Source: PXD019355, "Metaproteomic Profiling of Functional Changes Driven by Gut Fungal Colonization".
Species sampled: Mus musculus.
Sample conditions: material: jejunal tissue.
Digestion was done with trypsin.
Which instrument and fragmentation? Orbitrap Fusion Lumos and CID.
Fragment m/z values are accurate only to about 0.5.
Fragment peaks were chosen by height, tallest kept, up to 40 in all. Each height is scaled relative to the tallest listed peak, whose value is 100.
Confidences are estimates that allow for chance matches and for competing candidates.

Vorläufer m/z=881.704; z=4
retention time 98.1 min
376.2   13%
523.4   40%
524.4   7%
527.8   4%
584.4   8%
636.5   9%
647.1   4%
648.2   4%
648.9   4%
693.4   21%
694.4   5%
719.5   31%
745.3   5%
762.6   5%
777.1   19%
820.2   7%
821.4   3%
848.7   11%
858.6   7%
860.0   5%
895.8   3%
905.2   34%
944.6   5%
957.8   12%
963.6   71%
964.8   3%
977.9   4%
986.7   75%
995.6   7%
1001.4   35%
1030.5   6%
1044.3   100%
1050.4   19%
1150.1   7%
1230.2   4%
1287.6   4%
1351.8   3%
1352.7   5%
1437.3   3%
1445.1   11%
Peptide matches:
  [TMT6plex]-IK[TMT6plex]PEGAIQNNDGLYDPDC[Carbamidomethyl]DEQGLFK[TMT6plex] 99%
Mods: a TMT 6/10/11-plex tag on the N-terminus, a TMT 6/10/11-plex tag on K2, carbamidomethylation on C18 and a TMT 6/10/11-plex tag on K25; Chemical formula: C146[13C]12H246N35[15N]3O50S; Backbone bonds with an ion: 15 of 24; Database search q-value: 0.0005; Species: Mus musculus; Order taken from the database: I1-A6, Q8-N10, P16-D17, E20-Q21
Ion assignments:
376.2 → y1
523.4 → y2
524.4 → y2 isotope
527.8 → b6(2+)
584.4 → b7(2+)
636.5 → y3
693.4 → y4
694.4 → y4 isotope
719.5 → y10(2+)
762.6 → b10(2+)
777.1 → y11(2+)
820.2 → b11(2+)
848.7 → b12(2+)
858.6 → y12(2+)
905.2 → b13(2+)
986.7 → b14(2+)
1001.4 → y15(2+)
1044.3 → b15(2+)
1150.1 → b17(2+)
1230.2 → b18(2+)
1287.6 → b19(2+)
1445.1 → b22(2+)